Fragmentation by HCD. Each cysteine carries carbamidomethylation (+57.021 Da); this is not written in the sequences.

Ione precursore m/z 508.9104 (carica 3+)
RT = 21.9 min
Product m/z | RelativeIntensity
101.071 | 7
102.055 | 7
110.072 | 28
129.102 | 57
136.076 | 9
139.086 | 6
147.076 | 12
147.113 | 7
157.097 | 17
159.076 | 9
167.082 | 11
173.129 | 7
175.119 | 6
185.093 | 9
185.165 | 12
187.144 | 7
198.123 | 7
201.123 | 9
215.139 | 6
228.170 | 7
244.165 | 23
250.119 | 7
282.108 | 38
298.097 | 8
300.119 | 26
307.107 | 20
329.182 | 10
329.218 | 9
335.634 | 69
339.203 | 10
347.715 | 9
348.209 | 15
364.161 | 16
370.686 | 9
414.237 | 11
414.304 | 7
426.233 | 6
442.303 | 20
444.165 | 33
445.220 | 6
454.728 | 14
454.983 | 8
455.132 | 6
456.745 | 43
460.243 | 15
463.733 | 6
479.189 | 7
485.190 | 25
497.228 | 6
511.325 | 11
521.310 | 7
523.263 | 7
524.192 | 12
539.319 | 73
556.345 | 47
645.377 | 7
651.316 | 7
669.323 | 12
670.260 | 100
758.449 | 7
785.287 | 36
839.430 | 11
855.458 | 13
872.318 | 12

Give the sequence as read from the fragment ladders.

Given a precursor m/z of 508.9104 and a charge of 3+, the neutral mass equals 1523.709 Da.

The y series goes from the C-terminus, and its starting value is water plus a proton (19.018):
y1 147.076: +128.058 = Q
y2 307.107: +160.031 = C(+57.02)
y3 444.165: +137.058 = H
y5 670.260: +226.095 = a gap (could be E + P, in either order)
y6 785.287: +115.027 = D
y7 872.318: +87.031 = S
Delta (MH+ - last y): 652.40 = an open gap

Take a proton (1.007) as the start and read the b series from the N-terminus:
b2 228.170: +227.163 = a gap (could be K + V, in either order)
b3 329.218: +101.048 = T
b4 442.303: +113.085 = L/I
b5 556.345: +114.042 = N
b 855.458: +299.113 = an open gap

From b 556.345, y 872.318 and the neutral mass: 97.06 = P

These steps get as far as [gap 227.163]TLNPSD[gap 226.095]HCQ, leaving the gaps open. L = Leu or Ile.

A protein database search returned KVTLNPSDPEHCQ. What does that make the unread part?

The gap of 227.163 is KV, calculated 227.163.
The gap of 226.095 is PE, calculated 226.095.
The whole peptide comes to 1523.704 Da, against 1523.709 measured.

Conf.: high, 99%
Peak labels: {"101.071": "immonium Q", "102.055": "immonium E", "110.072": "immonium H", "147.076": "y1", "157.097": "PS-28 internal", "167.082": "PS-18 internal", "173.129": "VT-28 internal", "185.093": "PS internal", "187.144": "TL-28 internal", "201.123": "VT internal", "215.139": "TL internal", "228.170": "b2", "282.108": "PSD-18 internal", "298.097": "HC internal", "300.119": "PSD internal", "307.107": "y2", "329.182": "TLN internal", "329.218": "b3", "335.634": "y5(2+)", "364.161": "PEH internal", "414.304": "a4", "426.233": "TLNP internal", "442.303": "b4", "444.165": "y3", "479.189": "DPEH internal", "485.190": "y8(2+)", "524.192": "PEHC internal", "539.319": "b5-17", "556.345": "b5", "670.260": "y5", "785.287": "y6", "855.458": "b8", "872.318": "y7"}